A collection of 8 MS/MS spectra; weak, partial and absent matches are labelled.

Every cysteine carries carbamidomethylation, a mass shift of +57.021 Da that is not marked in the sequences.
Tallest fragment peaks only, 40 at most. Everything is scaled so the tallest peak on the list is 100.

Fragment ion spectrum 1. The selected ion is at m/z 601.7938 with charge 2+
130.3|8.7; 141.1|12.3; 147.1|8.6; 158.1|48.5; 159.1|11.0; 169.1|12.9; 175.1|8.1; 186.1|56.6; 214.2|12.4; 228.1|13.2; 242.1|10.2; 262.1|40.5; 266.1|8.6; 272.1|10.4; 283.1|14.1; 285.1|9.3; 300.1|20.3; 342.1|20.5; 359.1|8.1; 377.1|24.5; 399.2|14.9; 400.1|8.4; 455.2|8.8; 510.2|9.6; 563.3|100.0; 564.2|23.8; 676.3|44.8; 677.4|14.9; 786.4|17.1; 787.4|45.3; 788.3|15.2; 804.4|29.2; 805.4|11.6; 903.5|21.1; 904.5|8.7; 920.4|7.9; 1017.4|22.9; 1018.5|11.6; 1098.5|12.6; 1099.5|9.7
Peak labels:
147.1 y(1)
158.1 a(2)
159.1 imm(W)
169.1 b(2)-17
186.1 b(2)
262.1 y(2)
272.1 a(3)
283.1 b(3)-17
300.1 b(3)
359.1 y(3)-18
377.1 y(3)
399.2 b(4)
510.2 b(5)-17
563.3 y(4)
564.2 y(4) 13C
676.3 y(5)
677.4 y(5) 13C
786.4 y(6)-18
787.4 y(6)-17
788.3 y(6)-17 13C
804.4 y(6)
805.4 y(6) 13C
903.5 y(7)
904.5 y(7) 13C
1017.4 y(8)
1018.5 y(8) 13C
Sequence: NANVQIWDDK (confidence 99%)
Bonds covered: 8 of 9
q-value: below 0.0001
Residues the ladder does not order: N1-A2

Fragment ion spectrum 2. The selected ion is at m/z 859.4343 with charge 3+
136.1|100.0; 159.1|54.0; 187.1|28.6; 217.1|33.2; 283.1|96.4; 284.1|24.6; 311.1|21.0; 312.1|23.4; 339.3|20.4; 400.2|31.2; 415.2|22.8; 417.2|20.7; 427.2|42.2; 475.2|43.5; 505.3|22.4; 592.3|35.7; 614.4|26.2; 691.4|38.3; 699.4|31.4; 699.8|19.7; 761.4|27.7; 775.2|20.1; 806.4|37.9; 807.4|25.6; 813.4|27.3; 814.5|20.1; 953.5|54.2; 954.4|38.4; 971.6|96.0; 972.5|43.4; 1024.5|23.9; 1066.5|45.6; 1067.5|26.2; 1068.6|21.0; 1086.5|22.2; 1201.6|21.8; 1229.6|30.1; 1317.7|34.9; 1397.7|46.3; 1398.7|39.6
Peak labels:
159.1 a(2)
187.1 b(2)
400.2 y(3)
505.3 y(13)(3+)
614.4 y(5)
699.4 y(12)(2+)
761.4 y(6)
806.4 y(14)(2+)
953.5 y(8)-18
954.4 y(8)-18 13C
971.6 y(8)
972.5 y(8) 13C
1086.5 y(9)
1201.6 y(10)
1397.7 y(12)
1398.7 y(12) 13C
Sequence: SVTDTFTVNVDPVDDPLFVDKPR (confidence 90%)
Bonds covered: 10 of 22
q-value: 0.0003
Residues the ladder does not order: S1-V2, T3-N9, P12-V13, P16-L17, V19-D20, K21-R23

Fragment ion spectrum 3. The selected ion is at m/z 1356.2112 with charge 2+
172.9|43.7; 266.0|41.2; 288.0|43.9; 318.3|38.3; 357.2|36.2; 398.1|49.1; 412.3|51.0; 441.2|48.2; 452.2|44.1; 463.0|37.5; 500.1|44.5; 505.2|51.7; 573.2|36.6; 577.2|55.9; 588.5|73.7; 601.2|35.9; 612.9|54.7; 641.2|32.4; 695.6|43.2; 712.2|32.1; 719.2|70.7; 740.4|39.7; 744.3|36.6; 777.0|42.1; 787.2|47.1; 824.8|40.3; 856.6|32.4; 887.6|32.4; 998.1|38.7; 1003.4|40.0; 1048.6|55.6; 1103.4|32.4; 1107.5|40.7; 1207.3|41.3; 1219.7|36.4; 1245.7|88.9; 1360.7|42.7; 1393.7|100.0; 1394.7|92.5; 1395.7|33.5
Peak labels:
500.1 b(4)
601.2 b(5)
1393.7 y(13)
1394.7 y(13) 13C
Sequence: SLIWTLNM[Oxidation]ELTPIYAIEAVGSFAR (confidence 60%)

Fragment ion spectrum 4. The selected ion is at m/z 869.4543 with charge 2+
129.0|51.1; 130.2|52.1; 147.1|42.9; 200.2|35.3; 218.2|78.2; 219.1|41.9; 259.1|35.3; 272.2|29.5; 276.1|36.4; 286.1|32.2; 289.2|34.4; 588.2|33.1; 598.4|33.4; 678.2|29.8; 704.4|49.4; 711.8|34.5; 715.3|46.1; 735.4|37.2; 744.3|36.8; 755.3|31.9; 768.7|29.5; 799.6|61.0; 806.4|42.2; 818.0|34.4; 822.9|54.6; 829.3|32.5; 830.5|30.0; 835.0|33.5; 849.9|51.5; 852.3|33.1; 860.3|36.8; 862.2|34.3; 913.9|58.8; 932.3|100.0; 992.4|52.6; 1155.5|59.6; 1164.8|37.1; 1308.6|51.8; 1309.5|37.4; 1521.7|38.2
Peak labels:
129.0 b(2)
147.1 y(1)
200.2 y(2)-18
218.2 y(2)
588.2 y(6)
678.2 b(8)
768.7 y(15)-17(2+)
806.4 b(9)
860.3 prec-18(2+)
932.3 y(9)
1308.6 b(14)
1309.5 b(14) 13C
Sequence: GAGLGANHQTGWTGLVAK (confidence 90%)
Bonds covered: 7 of 17
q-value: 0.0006
Residues the ladder does not order: G1-A2, G3-H8, T10-W12, T13-G14, L15-V16

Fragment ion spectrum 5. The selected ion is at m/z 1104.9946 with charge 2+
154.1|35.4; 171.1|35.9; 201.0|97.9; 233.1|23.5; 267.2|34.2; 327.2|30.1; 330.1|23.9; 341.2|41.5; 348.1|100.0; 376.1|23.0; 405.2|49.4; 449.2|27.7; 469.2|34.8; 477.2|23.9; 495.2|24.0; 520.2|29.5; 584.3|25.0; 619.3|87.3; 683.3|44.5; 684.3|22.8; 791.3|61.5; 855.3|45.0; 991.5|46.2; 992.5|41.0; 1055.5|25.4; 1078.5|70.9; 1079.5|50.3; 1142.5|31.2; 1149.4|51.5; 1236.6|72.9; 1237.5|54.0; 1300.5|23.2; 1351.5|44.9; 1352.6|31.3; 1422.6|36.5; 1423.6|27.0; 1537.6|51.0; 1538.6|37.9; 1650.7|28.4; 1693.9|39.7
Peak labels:
201.0 b(2)
330.1 b(3)-18
348.1 b(3)
469.2 y(3)
477.2 b(4)-18
495.2 b(4)
584.3 y(4)
683.3 y(5)
684.3 y(5) 13C
855.3 y(7)
1055.5 y(9)
1142.5 y(10)
1300.5 y(12)
Sequence: EAFFLDADSASSLGDVDFM[Oxidation]R (confidence 99%)
Bonds covered: 10 of 19
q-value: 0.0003
Residues the ladder does not order: E1-A2, L5-D8, S9-A10, S12-L13, G14-D15, F18-R20

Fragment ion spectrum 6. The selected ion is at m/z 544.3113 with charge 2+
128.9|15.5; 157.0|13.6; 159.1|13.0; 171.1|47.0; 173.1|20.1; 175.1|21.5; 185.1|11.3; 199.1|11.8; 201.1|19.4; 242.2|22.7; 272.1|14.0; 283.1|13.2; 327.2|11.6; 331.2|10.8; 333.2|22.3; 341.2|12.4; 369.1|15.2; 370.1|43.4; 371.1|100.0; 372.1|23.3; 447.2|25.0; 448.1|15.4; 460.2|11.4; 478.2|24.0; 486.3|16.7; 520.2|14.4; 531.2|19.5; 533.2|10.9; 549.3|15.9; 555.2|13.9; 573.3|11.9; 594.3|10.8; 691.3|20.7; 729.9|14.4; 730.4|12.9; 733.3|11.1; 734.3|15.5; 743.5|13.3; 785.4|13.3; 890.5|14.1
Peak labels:
159.1 imm(W)
171.1 b(2)
242.2 b(3)
327.2 a(4)
333.2 y(2)
733.3 y(6)
Sequence: LGAIATIDWK (confidence 90%)
Bonds covered: 4 of 9
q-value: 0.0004
Residues the ladder does not order: L1-G2, A5-D8, W9-K10

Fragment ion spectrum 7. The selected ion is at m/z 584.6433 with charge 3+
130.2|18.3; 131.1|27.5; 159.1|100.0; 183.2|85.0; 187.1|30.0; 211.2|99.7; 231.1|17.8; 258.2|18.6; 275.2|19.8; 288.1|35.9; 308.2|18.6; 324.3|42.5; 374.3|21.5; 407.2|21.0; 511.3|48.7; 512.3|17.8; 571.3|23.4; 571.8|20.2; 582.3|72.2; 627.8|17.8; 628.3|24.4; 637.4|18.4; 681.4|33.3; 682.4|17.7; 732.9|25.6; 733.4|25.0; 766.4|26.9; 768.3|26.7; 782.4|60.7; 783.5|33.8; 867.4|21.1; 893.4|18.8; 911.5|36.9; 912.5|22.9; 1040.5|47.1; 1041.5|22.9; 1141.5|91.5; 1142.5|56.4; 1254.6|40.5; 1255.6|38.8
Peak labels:
131.1 a(2)
159.1 b(2)
258.2 y(2)-17
275.2 y(2)
288.1 b(3)
374.3 y(3)
511.3 y(4)
512.3 y(4) 13C
571.3 y(10)(2+)
582.3 y(5)
628.3 y(11)(2+)
681.4 y(6)
682.4 y(6) 13C
732.9 y(13)(2+)
782.4 y(7)
783.5 y(7) 13C
893.4 y(8)-18
911.5 y(8)
912.5 y(8) 13C
1040.5 y(9)
1041.5 y(9) 13C
1141.5 y(10)
1142.5 y(10) 13C
1254.6 y(11)
1255.6 y(11) 13C
Sequence: TGEPLLTEETVAHVQK (confidence 99%)
Bonds covered: 12 of 15
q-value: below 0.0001
Residues the ladder does not order: T1-G2, P4-L5, Q15-K16

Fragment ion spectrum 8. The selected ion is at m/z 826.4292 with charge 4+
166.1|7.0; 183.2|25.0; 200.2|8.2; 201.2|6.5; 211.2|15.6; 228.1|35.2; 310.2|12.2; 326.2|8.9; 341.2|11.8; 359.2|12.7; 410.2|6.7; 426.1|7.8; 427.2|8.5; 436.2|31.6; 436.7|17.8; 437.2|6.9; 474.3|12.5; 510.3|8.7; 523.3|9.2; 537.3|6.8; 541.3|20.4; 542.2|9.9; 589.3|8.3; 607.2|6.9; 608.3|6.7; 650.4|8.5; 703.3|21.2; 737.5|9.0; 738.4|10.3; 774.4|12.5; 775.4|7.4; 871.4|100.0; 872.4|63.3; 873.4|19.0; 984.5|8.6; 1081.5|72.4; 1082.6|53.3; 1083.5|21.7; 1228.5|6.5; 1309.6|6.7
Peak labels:
200.2 a(2)
211.2 b(2)-17
228.1 b(2)
341.2 b(3)
359.2 y(3)
410.2 a(4)
436.2 y(8)(2+)
474.3 y(4)
523.3 a(5)
541.3 y(10)(2+)
589.3 y(5)
650.4 b(6)
703.3 y(6)
737.5 b(7)
774.4 y(7)
775.4 y(7) 13C
871.4 y(8)
872.4 y(8) 13C
984.5 y(9)
1081.5 y(10)
1082.6 y(10) 13C
1309.6 y(12)
Sequence: LNIPIVSLLDTNCDPTQVDIPIPANDDAIR (confidence 90%)
Bonds covered: 13 of 29
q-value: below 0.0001
Residues the ladder does not order: L1-N2, P4-V6, L8-V18, D19-I20, A28-R30

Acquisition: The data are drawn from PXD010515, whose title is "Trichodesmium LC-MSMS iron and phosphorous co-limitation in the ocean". organism=Trichodesmium erythraeum IMS101. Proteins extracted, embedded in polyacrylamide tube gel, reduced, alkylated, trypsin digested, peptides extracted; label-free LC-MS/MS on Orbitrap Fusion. The sample: strain: IMS101. Proteolysis: trypsin. Note that the instrument was Orbitrap Fusion. MS2 resolution: low (0.5 m/z tolerance).